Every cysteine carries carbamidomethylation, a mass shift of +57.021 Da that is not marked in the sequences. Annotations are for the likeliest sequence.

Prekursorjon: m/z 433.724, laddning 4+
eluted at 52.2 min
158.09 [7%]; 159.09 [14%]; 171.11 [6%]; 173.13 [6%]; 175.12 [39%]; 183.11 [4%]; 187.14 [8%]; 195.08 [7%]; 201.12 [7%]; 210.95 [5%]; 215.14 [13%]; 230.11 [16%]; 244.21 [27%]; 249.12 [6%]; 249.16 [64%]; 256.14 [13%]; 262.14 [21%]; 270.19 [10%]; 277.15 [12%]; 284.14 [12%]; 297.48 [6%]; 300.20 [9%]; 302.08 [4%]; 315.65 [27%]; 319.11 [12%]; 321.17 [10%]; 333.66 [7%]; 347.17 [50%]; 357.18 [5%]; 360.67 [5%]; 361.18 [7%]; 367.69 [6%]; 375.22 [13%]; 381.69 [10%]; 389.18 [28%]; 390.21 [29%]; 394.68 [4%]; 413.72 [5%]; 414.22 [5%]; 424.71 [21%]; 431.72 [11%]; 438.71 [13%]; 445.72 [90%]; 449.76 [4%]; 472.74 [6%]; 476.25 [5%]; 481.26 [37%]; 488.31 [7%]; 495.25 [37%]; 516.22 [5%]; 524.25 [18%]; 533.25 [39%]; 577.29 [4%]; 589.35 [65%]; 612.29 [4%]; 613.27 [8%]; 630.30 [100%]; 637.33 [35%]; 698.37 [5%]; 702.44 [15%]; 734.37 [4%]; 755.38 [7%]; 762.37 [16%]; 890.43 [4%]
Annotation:
mz,ion
175.12,y1 +R
347.17,y3 +GD
533.25,y4 +W
630.30,y5 +P
315.65,y5++
171.11,b2 +IG
762.37,b7
381.69,b7++
890.43,b8 +Q
445.72,b8++
297.48,b8+++
495.25,b9++ +V
158.09,y1-NH3
516.22,y4-NH3
612.29,y5-H2O
613.27,y5-NH3
698.37,b7-CH4SO
734.37,a7
256.14,internal PW-CO
284.14,internal PW
159.09,Imm-W
Sequence: IGLM(+15.99)HGHQVIPWGDR [almost certain]
Calculated mass: 1730.8675 Da; Bonds covered: 8 of 14; Precursor neutral mass: 1730.867 Da

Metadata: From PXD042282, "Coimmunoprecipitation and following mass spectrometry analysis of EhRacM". In terms of species, the sample is from Entamoeba histolytica HM-1:IMSS. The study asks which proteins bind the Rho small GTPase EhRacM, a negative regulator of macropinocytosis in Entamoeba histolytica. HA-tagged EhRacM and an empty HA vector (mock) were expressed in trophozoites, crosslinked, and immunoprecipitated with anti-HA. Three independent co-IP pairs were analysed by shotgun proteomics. The sample: strain: HM-1:IMSS; material: trophozoites; genotype: empty vector (pEhEx-HA mock); treatment: DSP crosslinking; medium: BIS medium; extract: anti-HA co-immunoprecipitation eluate. Digest: trypsin. The experiment used Orbitrap Fusion Lumos as its mass spectrometer.